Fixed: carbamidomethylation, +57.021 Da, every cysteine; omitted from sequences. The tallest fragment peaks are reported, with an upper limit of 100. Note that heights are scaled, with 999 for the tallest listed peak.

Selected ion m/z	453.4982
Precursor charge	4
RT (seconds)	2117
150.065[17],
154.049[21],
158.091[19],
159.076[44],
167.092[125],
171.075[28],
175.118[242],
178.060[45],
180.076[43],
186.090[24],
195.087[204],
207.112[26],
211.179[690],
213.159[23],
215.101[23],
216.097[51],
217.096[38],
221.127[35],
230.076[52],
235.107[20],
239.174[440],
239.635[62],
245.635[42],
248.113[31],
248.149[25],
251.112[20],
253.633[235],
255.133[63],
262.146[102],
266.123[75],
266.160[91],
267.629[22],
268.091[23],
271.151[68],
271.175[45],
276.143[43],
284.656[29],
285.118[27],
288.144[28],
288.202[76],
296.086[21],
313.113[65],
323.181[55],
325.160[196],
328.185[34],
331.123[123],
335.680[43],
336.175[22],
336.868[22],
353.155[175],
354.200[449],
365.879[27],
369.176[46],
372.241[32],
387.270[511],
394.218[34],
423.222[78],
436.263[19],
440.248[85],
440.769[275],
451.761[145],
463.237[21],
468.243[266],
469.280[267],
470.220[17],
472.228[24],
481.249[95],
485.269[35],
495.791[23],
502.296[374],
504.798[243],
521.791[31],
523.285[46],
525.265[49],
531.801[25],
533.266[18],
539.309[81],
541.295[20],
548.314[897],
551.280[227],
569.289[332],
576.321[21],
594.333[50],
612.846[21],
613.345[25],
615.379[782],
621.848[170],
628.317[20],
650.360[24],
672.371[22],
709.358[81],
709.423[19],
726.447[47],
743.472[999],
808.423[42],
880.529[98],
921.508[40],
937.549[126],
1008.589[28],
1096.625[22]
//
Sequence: [Delta:H(2)C(2)]-VLDNTFSAGHKIDVIR
Probability correct: 85%
Next best: none close
Error: -5.5 ppm
Matched intensity: 81%
Precursor neutral mass: 1809.964 Da
Residues whose order the peaks leave open: V1-L2
Peak assignments:
175.12,y1
288.20,y2
387.27,y3
502.30,y4
615.38,y5
743.47,y6
372.24,y6^2
880.53,y7
440.77,y7^2
937.55,y8
469.28,y8^2
1008.59,y9
504.80,y9^2
336.87,y9^3
548.31,y10^2
365.88,y10^3
621.85,y11^2
672.37,y12^2
239.17,b2
354.20,b3
468.24,b4
569.29,b5
158.09,y1-17
271.18,y2-17
485.27,y4-17
726.45,y6-17
495.79,y9-18^2
539.31,y10-18^2
612.85,y11-18^2
551.28,b5-18
211.18,a2
440.25,a4
541.30,a5
159.08,internal-SA
167.09,internal-GH-28
195.09,internal-GH
207.11,internal-FS-28
213.16,internal-VI
215.10,internal-DV
216.10,internal-NT
217.10,internal-FS-18
230.08,internal-DN
235.11,internal-FS
266.12,internal-AGH
266.16,internal-HK
313.11,internal-DNT-18
323.18,internal-GHK
328.19,internal-IDV
331.12,internal-DNT
353.16,internal-SAGH
394.22,internal-AGHK
436.26,internal-GHKI
613.35,y11-18^2 13C

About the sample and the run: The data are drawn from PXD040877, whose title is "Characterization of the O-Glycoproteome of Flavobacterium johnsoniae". Material from Flavobacterium johnsoniae UW101 was analysed. Cells fractionated into membrane, soluble and culture fluid; SDS-PAGE, 12 gel bands excised, in-gel trypsin digestion; label-free LC-MS/MS on Orbitrap Fusion Lumos. Sample details: strain: UW101; material: soluble fraction; extract: SDS-PAGE gel bands, trypsin digest. Proteolysis: trypsin. Run on Orbitrap Fusion Lumos.